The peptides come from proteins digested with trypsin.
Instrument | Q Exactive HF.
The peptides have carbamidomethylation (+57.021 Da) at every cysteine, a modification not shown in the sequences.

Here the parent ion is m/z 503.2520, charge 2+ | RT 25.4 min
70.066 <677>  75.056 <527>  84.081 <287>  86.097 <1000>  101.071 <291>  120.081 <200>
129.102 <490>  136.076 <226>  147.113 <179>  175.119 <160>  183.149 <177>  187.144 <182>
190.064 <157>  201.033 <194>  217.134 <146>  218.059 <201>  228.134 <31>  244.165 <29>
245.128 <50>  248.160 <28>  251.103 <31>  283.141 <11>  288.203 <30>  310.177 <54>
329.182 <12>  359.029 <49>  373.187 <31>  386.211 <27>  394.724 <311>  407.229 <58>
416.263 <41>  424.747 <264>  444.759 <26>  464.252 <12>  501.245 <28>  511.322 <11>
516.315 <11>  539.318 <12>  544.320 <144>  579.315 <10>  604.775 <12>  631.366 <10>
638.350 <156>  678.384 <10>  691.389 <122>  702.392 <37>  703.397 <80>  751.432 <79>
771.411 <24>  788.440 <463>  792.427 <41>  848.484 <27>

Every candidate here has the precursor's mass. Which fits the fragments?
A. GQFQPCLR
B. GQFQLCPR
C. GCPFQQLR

C, peptide GCPFQQLR. Ion types: b and y; matched: 2 for A, 1 for B and 8 for C.

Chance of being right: 0.99
Matched peaks:
175.119  y1
288.203  y2
416.263  y3
544.320  y4
691.389  y5
788.440  y6
394.724  y6++
218.059  b2
771.411  y6-NH3
386.211  y6-NH3++
190.064  a2
217.134  internal PF-CO
245.128  internal PF
373.187  internal PFQ
501.245  internal PFQQ
70.066  imm. P
86.097  imm. L/I
101.071  imm. Q
120.081  imm. F